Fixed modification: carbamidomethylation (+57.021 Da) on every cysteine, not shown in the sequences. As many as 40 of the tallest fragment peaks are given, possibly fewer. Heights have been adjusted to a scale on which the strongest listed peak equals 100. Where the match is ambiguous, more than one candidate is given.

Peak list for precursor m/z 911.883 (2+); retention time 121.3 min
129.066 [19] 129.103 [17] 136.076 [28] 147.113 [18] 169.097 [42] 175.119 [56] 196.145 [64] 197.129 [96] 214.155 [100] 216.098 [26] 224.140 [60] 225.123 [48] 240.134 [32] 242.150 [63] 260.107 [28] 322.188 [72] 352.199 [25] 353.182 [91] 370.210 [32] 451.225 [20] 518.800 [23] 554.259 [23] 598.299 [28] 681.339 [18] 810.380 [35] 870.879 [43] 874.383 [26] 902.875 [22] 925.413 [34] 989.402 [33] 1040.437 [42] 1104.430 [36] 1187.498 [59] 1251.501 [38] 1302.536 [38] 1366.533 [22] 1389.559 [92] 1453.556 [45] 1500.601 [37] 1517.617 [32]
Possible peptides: {"QLQSDFDDEM(ox)FEFR": 0.99}
PTMs: oxidation on M10 | Formula: C79H111N19O29S | Calculated mass: 1821.7516 Da | Intensity explained: 71% | Bond coverage: 11 of 13 | Source protein: Cuticle collagen 8 (col-8, P18833) | Protein positions: 21-34 | Taxon: Caenorhabditis elegans | Neutral mass: 1821.751 Da | Order taken from the database: Q1-L2, E9-M10
Fragment assignments: a(2) = 214.155, y(11)-CH4SO = 1389.559, b(3)-NH3 = 353.182, y(2) = 322.188, b(2) = 242.150, b(2)-H2O = 224.140, y(9)-CH4SO = 1187.498, y(1) = 175.119, b(2)-NH3 = 225.123, y(11) = 1453.556, y(8)-CH4SO = 1040.437, y(10)-CH4SO = 1302.536, y(9) = 1251.501, y(8) = 1104.430, y(6)-CH4SO = 810.380, y(7) = 989.402, y(12)-CH4SO = 1517.617, b(3) = 370.210, y(4) = 598.299, y(6) = 874.383, internal-QS = 216.098, b(3)-H2O = 352.199, b(5)-H2O = 554.259, y(10) = 1366.533, p-H2O^2 = 902.875, y(3) = 451.225, y(5)-CH4SO = 681.339

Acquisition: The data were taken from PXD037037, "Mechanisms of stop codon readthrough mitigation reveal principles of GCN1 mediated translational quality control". The study covers Caenorhabditis elegans and Homo sapiens. Proteins were subjected to digestion with trypsin. Instrument: Q Exactive HF; fragmentation: HCD.